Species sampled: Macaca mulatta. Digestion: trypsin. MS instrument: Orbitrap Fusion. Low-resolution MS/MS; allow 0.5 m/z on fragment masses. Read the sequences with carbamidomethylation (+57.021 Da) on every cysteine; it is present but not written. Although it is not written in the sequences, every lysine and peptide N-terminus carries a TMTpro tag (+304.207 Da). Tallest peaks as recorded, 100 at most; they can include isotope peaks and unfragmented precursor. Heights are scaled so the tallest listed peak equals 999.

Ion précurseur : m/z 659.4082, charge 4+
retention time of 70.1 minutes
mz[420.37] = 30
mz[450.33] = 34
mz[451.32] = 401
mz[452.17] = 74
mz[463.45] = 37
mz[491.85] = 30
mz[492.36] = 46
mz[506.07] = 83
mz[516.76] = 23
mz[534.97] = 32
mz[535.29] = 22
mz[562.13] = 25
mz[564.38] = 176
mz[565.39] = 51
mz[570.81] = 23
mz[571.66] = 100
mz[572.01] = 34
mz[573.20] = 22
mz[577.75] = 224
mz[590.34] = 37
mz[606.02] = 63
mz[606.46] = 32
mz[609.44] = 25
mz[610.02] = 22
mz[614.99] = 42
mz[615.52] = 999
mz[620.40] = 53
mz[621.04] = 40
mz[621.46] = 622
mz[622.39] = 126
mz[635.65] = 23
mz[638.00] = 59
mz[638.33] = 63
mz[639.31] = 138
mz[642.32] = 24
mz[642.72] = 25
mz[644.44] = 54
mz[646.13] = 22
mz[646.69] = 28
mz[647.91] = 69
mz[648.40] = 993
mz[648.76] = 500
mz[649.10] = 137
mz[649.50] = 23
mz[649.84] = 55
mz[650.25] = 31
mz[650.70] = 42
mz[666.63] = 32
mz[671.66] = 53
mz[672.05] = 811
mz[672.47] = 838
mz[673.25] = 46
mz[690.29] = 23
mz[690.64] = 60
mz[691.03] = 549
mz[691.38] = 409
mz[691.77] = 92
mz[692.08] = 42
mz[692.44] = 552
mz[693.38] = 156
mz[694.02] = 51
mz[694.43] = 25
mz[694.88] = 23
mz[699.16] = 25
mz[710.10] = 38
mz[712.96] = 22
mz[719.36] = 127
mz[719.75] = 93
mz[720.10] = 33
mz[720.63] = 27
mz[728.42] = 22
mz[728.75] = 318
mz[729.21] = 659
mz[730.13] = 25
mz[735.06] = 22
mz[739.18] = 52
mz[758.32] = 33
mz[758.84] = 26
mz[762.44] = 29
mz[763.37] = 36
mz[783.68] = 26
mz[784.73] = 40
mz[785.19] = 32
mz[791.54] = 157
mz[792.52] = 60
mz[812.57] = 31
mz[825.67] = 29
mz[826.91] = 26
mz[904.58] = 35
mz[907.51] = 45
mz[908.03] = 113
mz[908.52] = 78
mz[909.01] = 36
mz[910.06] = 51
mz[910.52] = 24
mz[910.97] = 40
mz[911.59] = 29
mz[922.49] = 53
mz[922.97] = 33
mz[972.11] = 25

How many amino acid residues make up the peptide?
Number of residues: 16.

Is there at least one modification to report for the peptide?
No reportable modification.

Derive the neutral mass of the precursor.
Neutral mass = 4 × (m/z − 1.00728) = 2633.604 Da.

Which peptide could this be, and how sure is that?
  DTHIIKAQSQLVAGIK | 0.99

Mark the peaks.
- y1, 451.32
- y1+i, 452.17
- b8³⁺, 506.07
- y2, 564.38
- y2+i, 565.39
- b10³⁺, 577.75
- b11³⁺ or y9-H2O²⁺, 615.52
- y3, 621.46
- y3+i, 622.39
- b12³⁺, 648.40
- b13³⁺, 672.05
- b14³⁺, 691.03
- y4, 692.44
- y4+i, 693.38
- b15³⁺, 728.75
- y5, 791.54
- y5+i, 792.52
- y6, 904.58

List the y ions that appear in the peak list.
y1, y2, y3, y4, y5 and y6.

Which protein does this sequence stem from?
Cystatin E/M (CST6, A0A5F8AIP9), residues 79 to 94 (shared; other genes: 1).

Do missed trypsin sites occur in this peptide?
The missed-cleavage count is 1, with no cut after K6.